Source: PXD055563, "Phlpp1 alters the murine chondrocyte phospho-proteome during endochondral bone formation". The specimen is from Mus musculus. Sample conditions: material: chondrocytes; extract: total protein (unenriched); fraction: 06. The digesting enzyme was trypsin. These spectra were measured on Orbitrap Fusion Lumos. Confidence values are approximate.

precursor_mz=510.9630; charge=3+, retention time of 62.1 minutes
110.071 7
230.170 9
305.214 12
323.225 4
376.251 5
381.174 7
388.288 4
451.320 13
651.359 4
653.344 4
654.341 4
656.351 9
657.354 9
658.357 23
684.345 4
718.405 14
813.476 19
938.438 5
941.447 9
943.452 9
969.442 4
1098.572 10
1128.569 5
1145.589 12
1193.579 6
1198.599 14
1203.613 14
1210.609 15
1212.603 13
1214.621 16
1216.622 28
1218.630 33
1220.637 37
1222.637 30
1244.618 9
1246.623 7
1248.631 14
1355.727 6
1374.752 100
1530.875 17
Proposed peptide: no peptide assigned
Precursor neutral mass: 1529.867 Da